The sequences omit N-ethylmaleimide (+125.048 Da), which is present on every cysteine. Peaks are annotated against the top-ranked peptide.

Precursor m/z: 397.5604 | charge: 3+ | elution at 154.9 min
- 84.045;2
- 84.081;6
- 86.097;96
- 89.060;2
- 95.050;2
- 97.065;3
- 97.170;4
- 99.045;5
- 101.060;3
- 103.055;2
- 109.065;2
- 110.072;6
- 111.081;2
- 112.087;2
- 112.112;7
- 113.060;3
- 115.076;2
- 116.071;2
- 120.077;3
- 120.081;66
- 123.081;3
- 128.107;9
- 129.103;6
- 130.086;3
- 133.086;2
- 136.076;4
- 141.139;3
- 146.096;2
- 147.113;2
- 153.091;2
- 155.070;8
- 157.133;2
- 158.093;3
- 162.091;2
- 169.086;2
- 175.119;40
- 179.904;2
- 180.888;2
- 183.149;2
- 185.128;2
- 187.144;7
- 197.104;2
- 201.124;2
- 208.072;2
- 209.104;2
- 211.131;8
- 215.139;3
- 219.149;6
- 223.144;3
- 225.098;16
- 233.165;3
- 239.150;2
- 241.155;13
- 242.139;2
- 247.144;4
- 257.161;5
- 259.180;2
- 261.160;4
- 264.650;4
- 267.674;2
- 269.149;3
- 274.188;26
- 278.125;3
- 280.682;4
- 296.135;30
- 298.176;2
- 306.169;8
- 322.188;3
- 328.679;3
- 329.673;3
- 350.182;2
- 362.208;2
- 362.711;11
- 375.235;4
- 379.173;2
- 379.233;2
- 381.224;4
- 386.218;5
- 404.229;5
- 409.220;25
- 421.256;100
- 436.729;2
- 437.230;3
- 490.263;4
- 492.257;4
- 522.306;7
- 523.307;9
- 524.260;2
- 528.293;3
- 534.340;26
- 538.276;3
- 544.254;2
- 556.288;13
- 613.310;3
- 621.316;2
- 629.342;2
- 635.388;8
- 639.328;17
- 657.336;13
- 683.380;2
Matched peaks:
m/z 175.12: y_1
m/z 274.19: y_2
m/z 421.26: y_3
m/z 211.13: y_3++
m/z 534.34: y_4
m/z 267.67: y_4++
m/z 635.39: y_5
m/z 225.10: b_2
m/z 296.14: b_3
m/z 409.22: b_4
m/z 556.29: b_5
m/z 657.34: b_6
m/z 158.09: y_1-NH3
m/z 257.16: y_2-NH3
m/z 404.23: y_3-NH3
m/z 278.13: b_3-H2O
m/z 538.28: b_5-H2O
m/z 639.33: b_6-H2O
m/z 197.10: a_2
m/z 381.22: a_4
m/z 528.29: a_5
m/z 629.34: a_6
m/z 157.13: AL-CO internal
m/z 185.13: AL internal
m/z 187.14: TI-CO internal
m/z 209.10: HA internal
m/z 215.14: TI internal
m/z 219.15: FV-CO internal
m/z 233.17: LF-CO internal
m/z 247.14: FV internal
m/z 261.16: LF internal
m/z 322.19: HAL internal
m/z 362.21: LFT internal
m/z 86.10: imm(L/I)
m/z 110.07: imm(H)
m/z 112.09: imm(R-NH3)
m/z 120.08: imm(F)
Match: SHALFTIFVR
Match confidence: 99%
Modified residues: none; Calculated monoisotopic mass: 1189.6608 Da; Intensity explained: 72%; Cleavages seen: 8 of 9; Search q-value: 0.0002; Protein's organism: Drosophila melanogaster; Neutral mass: 1189.659 Da; Residues the ladder does not order: S1-H2

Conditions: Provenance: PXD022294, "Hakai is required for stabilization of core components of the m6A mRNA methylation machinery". The origin of the sample is Drosophila melanogaster. Conditions of this sample: strain: S2R+; material: cells; genotype: control knockdown (lacZ dsRNA). The digest was prepared with trypsin. MS/MS on Q Exactive Plus, fragmentation by HCD.